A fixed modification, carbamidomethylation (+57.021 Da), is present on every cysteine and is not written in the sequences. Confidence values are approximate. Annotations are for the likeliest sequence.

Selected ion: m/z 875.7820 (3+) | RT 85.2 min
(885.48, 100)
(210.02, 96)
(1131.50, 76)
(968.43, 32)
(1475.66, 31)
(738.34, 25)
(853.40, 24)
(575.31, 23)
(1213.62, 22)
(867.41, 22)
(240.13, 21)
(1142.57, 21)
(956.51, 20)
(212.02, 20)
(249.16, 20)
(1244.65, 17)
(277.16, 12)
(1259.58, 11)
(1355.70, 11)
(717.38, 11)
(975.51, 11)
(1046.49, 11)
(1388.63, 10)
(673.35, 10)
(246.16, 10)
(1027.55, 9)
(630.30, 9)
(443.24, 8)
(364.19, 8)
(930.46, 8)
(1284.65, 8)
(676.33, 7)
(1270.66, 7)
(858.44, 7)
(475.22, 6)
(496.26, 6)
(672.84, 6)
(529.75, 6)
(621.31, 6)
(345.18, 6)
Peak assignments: 575.31 y(6) | 717.38 y(8) | 885.48 y(10) | 443.24 y(10) 2+ | 956.51 y(11) | 1027.55 y(12) | 1142.57 y(13) | 1213.62 y(14) | 1284.65 y(15) | 1355.70 y(16) | 975.51 y(24) 2+ | 676.33 b(6) | 1270.66 b(14) | 240.13 b(2)-H2O
Plausible peptides:
1. EKLSSMPVGGGGAVAAADAAPAAAAGGDKK (90%)
PTMs: none | Elemental formula: C110H185N33O39S | Calculated mass: 2624.3228 Da | Share of listed intensity explained: 36% | Bond coverage: 10 of 29 | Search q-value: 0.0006 | Precursor neutral mass: 2624.324 Da | Stretches of unproven order: E1-M6, P7-V14, P21-A22, A25-K30
Probable second peptide in the scan: YLSEKYDYDVTEAR, charge 2, m/z 876.41; its peaks: 246.16 y(2) | 277.16 b(2) | 364.19 b(3) | 853.40 y(7) | 968.43 y(8) | 1131.50 y(9) | 1388.63 y(11) | 1475.66 y(12)

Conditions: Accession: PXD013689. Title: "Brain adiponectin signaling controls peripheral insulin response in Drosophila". Taxonomy: Drosophila melanogaster. The sample: material: whole larvae lysate; extract: anti-Myc immunoprecipitation. The peptides result from digestion with trypsin. The instrument in this experiment was Q Exactive.